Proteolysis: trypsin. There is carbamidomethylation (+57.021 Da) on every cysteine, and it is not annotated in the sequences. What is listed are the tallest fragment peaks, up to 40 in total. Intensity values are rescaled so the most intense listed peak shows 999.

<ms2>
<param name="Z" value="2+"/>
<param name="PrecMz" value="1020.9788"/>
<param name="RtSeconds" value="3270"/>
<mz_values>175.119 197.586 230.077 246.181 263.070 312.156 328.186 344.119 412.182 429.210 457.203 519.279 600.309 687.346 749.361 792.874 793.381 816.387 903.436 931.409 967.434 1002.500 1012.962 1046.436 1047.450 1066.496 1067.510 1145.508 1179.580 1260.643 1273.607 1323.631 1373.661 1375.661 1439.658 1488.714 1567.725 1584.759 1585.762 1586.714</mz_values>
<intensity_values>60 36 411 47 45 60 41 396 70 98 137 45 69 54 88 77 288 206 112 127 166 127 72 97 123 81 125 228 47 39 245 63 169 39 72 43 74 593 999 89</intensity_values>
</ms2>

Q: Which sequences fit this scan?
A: NDNIPDVKVDDFTETYR 0.99

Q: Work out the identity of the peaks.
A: 175.119 -> y1 | 816.387 -> y6 | 931.409 -> y7 | 1046.436 -> y8 | 1145.508 -> y9 | 1273.607 -> y10 | 1584.759 -> y13 | 792.874 -> y13++ | 230.077 -> b2 | 344.119 -> b3 | 457.203 -> b4 | 1567.725 -> y13-NH3 | 429.210 -> a4 | 312.156 -> int(PDV) | 1585.762 -> y13 isotope
Likely also present: VLDM[Oxidation]QDGSIVAM[Oxidation]TETGDVK/2 at m/z 1020.98, with 246.181 -> y2 | 328.186 -> b3 | 519.279 -> y5 | 749.361 -> y7 | 967.434 -> y9